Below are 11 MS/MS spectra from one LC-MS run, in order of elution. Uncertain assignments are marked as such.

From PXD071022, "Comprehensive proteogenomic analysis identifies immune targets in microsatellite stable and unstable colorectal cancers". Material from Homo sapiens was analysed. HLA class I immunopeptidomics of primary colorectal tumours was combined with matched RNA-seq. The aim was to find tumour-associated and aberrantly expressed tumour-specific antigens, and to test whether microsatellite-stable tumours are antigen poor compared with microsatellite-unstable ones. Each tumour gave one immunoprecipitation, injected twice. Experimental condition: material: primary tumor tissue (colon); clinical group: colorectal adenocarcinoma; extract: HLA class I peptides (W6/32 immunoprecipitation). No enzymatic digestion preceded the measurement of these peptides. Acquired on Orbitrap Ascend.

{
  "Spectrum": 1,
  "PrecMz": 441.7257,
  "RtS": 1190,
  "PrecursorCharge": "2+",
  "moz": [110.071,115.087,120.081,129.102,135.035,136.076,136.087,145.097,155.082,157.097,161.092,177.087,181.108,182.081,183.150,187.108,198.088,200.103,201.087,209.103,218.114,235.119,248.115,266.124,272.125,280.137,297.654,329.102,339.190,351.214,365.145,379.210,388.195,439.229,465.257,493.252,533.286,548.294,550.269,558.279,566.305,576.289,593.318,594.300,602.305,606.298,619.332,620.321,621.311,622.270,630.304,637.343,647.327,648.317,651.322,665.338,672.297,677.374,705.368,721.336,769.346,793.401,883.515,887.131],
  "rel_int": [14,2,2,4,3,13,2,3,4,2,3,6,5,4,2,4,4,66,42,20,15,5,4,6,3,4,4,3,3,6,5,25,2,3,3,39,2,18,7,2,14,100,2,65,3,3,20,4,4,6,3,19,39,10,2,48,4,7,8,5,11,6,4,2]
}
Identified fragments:
110.071  Imm-H
181.108  a2
200.103  y2-H2O
201.087  y2-NH3
209.103  b2
218.114  y2
248.115  b3-H2O
266.124  b3
272.125  y3-NH3
297.654  b6++
351.214  a4
379.210  b4
388.195  b8-H2O++
465.257  a5
493.252  b5
566.305  a6
576.289  b6-H2O
594.300  b6
637.343  a7
647.327  b7-H2O
648.317  b7-NH3
665.338  b7
793.401  b8
Best hit: HAGLNTAQA
How sure: 99%
Elemental formula: C36H59N13O13
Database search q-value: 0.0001
Order not shown by the fragments: H1-A2

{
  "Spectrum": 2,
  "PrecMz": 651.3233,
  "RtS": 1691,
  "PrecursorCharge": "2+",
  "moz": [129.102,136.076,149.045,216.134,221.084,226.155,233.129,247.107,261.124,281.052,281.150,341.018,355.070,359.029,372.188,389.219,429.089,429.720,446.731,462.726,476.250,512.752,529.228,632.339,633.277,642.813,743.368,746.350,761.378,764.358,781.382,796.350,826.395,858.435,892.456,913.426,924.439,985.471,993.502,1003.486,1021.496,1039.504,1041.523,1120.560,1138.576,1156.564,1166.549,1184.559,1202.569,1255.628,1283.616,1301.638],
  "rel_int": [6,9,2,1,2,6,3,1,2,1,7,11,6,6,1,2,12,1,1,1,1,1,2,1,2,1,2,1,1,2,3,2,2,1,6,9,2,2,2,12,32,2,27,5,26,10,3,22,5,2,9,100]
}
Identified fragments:
136.076  Imm-Y
216.134  int(KS)
226.155  int(PK)
233.129  a2
261.124  b2
281.150  y2
372.188  b3-NH3
389.219  b3
446.731  b8++
476.250  b4
512.752  y9-NH3++
642.813  precursor-NH3++
746.350  b7-H2O
764.358  b7
826.395  y7
892.456  b8
913.426  y8
993.502  a9
1003.486  b9-H2O
1021.496  b9
1041.523  y9
1120.560  y10-H2O
1138.576  y10
1156.564  a10
1166.549  b10-H2O
1184.559  b10
1301.638  precursor
Best hit: YPKSNSSKEYV
How sure: 99%
Elemental formula: C58H88N14O20
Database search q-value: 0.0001
Order not shown by the fragments: N5-S7

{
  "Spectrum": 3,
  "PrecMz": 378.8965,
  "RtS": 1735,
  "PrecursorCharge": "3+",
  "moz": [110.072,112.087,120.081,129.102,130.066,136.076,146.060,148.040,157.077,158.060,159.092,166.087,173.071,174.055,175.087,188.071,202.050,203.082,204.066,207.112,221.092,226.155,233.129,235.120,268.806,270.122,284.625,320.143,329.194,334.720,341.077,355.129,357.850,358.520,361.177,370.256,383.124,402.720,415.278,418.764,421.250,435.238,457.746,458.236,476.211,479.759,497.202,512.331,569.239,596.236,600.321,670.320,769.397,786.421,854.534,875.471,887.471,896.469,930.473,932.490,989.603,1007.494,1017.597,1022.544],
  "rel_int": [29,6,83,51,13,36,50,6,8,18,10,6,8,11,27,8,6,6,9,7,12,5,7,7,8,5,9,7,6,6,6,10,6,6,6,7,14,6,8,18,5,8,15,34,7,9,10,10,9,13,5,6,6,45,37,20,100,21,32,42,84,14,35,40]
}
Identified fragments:
112.087  Imm-R-NH3
136.076  Imm-Y
334.720  b5++
418.764  b7-H2O++
854.534  b7
989.603  a8
1017.597  b8
Best hit: RRKVQVSYV
How sure: 80%

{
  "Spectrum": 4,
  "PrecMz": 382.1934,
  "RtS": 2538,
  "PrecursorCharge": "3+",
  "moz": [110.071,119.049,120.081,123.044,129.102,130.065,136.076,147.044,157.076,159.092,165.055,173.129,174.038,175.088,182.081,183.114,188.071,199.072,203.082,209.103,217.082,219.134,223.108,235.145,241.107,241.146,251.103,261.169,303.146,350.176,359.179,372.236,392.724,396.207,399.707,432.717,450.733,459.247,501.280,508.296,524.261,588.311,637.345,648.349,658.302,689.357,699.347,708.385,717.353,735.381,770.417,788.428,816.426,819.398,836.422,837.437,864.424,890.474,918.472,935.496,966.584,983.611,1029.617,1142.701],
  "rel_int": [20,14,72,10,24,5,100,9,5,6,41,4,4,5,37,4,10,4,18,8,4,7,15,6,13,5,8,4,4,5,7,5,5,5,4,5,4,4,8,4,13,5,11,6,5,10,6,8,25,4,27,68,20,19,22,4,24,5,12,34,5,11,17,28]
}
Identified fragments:
120.081  Imm-F
136.076  Imm-Y
182.081  y1
350.176  b6-H2O++
359.179  b6++
372.236  b3
399.707  b7-H2O++
501.280  b4
588.311  b5
689.357  a6
699.347  b6-H2O
717.353  b6
788.428  a7
816.426  b7
Best hit: RSKESEVFY
How sure: 99%
Elemental formula: C51H77N13O17
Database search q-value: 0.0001
Order not shown by the fragments: R1-K3

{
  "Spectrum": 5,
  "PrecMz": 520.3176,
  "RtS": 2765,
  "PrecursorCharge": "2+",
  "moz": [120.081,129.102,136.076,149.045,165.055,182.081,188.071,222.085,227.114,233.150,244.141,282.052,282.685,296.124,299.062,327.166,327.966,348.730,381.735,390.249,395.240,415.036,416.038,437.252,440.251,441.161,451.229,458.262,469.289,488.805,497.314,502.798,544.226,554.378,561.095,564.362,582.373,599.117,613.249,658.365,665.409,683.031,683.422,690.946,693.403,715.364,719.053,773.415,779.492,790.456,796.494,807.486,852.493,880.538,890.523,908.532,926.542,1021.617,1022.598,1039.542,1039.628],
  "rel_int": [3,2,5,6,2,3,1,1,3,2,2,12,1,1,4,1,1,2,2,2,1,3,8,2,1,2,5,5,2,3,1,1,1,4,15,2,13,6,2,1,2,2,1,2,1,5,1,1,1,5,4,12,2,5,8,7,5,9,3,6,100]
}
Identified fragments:
227.114  b2-NH3
233.150  y2
244.141  b2
282.685  b5-H2O++
327.166  int(PQT)
395.240  b7-H2O++
440.251  y4-H2O
458.262  y4
469.289  b4
554.378  a5
564.362  b5-H2O
582.373  b5
779.492  a7
790.456  b7-NH3
796.494  y7
807.486  b7
880.538  a8
890.523  b8-H2O
908.532  b8
1039.628  precursor
Best hit: SRPKLPQTL
How sure: 99%
Elemental formula: C46H82N14O13
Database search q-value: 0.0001
Order not shown by the fragments: S1-R2, P3-K4, P6-Q7

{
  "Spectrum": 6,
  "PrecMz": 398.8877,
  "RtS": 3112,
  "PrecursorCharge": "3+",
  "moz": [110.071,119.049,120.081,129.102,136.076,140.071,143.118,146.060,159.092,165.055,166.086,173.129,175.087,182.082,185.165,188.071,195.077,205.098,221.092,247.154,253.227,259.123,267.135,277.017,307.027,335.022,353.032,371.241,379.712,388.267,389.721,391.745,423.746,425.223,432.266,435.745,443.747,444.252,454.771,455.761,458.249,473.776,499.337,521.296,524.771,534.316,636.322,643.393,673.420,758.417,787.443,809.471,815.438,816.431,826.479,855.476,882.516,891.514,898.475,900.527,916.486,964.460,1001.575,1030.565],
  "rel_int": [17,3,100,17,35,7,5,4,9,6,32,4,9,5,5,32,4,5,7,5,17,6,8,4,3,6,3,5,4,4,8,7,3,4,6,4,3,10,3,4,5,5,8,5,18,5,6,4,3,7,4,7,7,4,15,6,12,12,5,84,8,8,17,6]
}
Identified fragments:
120.081  Imm-F
166.086  y1
267.135  y2
371.241  b3
379.712  b7++
455.761  b9-H2O++
499.337  b4
643.393  b6
758.417  b7
787.443  a8
815.438  b8
Best hit: RTLKSGDGITF
How sure: 99%
Elemental formula: C52H87N15O17
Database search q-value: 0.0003
Order not shown by the fragments: R1-L3, S5-G6

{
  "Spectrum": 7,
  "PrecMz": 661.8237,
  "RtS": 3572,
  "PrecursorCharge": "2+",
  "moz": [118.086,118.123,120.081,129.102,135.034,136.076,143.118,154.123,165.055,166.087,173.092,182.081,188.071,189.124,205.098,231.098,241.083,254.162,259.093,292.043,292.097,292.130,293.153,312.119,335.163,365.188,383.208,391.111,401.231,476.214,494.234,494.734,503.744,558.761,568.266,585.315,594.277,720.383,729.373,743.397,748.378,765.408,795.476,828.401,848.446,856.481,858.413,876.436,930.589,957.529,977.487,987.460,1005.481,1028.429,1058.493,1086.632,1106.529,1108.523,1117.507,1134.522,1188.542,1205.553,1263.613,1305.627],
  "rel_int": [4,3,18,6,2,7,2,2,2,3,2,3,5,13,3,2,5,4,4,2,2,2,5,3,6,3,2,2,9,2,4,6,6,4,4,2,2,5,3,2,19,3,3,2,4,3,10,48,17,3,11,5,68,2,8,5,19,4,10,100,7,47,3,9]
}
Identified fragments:
118.086  y1
120.081  Imm-F
136.076  Imm-Y
189.124  y2
231.098  int(EE-CO)
241.083  int(EE-H2O)
254.162  int(PR)
259.093  int(EE)
292.130  int(YQ)
401.231  b3
476.214  int(PSYQ)
494.234  b8-H2O++
494.734  b8-NH3++
558.761  b9-H2O++
585.315  b5
594.277  b10-H2O++
720.383  a6
729.373  int(PRPSYQ)
748.378  b6
848.446  a7
876.436  b7
977.487  a8
987.460  b8-H2O
1005.481  b8
1106.529  a9
1134.522  b9
1188.542  b10-NH3
1205.553  b10
Best hit: FPRPSYQEEAV
How sure: 99%
Elemental formula: C60H87N15O19
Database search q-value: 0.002
Order not shown by the fragments: F1-R3, P4-S5

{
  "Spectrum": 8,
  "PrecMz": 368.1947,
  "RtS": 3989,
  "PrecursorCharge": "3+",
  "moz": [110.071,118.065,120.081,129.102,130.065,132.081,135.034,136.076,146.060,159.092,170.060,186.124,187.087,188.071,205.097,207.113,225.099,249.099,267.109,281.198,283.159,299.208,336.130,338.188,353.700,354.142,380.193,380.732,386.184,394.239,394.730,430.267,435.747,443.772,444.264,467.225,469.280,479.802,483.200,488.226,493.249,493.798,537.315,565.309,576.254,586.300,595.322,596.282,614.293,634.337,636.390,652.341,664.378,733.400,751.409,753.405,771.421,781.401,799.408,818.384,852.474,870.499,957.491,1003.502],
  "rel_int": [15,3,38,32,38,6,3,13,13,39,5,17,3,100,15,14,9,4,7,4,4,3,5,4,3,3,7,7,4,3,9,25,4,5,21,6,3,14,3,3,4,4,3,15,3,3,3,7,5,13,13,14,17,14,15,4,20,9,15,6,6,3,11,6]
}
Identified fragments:
110.071  Imm-H
120.081  Imm-F
129.102  a2
159.092  Imm-W
187.087  y1-H2O
205.097  y1
299.208  int(GKI)
336.130  int(EHS-H2O)
354.142  int(EHS)
380.193  int(IEH)
467.225  int(IEHS)
493.249  y8-H2O++
576.254  y4
664.378  b6
733.400  b7-H2O
751.409  b7
818.384  y6
1003.502  y8
Best hit: VGKIEHSFW
How sure: 99%
Elemental formula: C53H75N13O13
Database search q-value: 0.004
Order not shown by the fragments: G2-K3, I4-E5

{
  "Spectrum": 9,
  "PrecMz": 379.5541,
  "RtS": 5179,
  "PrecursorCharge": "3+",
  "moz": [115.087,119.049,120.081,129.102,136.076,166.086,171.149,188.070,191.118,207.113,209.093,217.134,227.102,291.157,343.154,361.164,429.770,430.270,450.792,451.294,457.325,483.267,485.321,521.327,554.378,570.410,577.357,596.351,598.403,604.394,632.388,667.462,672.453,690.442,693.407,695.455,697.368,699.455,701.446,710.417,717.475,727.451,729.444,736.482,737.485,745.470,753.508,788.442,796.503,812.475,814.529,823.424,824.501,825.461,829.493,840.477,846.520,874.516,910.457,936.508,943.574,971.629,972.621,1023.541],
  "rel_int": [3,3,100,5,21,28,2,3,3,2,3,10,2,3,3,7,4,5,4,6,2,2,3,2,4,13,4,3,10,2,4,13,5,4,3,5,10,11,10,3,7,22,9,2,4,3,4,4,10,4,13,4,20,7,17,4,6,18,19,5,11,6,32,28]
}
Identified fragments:
120.081  Imm-F
166.086  y1
457.325  a4
485.321  b4
570.410  a5
598.403  b5
699.455  a6
710.417  b6-NH3
727.451  b6
846.520  a7
874.516  b7
Best hit: KVRTLEFPF
How sure: 95%
Elemental formula: C55H85N13O13
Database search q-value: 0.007
Order not shown by the fragments: K1-T4

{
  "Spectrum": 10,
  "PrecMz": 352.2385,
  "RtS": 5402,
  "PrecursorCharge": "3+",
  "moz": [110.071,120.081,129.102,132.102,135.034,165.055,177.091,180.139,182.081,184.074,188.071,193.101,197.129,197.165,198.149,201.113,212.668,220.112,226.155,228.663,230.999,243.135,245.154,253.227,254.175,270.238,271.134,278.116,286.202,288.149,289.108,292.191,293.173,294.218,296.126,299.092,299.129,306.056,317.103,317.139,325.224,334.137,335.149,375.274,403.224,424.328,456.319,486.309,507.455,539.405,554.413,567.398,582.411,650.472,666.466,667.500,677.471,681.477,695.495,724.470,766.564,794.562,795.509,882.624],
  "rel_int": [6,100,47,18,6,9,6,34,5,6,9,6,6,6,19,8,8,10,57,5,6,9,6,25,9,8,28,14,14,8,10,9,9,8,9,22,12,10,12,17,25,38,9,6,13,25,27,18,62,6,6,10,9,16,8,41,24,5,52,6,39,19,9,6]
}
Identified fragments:
132.102  y1
243.135  y2-H2O
554.413  a5
582.411  b5
667.500  a6
677.471  b6-H2O
695.495  b6
724.470  y6-H2O
766.564  a7
794.562  b7
Best hit: KALRLLVEL
How sure: 90%
Elemental formula: C49H91N13O12
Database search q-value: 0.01
Order not shown by the fragments: K1-L5

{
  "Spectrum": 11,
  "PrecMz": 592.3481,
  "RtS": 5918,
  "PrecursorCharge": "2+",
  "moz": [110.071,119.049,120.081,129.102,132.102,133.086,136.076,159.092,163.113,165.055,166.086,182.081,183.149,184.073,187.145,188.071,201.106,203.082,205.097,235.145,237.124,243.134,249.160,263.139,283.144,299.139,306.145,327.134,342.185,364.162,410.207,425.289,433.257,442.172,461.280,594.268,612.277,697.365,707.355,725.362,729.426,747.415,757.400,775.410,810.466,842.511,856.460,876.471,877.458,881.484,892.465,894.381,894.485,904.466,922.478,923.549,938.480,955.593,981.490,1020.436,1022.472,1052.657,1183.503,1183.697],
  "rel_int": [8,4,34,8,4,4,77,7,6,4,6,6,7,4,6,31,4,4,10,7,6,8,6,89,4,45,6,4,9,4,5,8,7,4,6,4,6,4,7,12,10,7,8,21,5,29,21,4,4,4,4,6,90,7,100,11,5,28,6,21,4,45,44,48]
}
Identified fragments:
132.102  y1
201.106  a2
243.134  y2-H2O
342.185  b3
729.426  y6
810.466  b7
842.511  y7
923.549  b8
955.593  y8
Best hit: MPILQRAIEL
How sure: 99%
Elemental formula: C53H94N14O14S
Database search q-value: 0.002
Order not shown by the fragments: M1-P2, Q5-A7
Probably co-isolated: RYLPTGSFPF (2+, m/z 592.81): y1 166.086, y2 263.139, y3 410.207, b3 433.257, b7 775.410, b8 922.478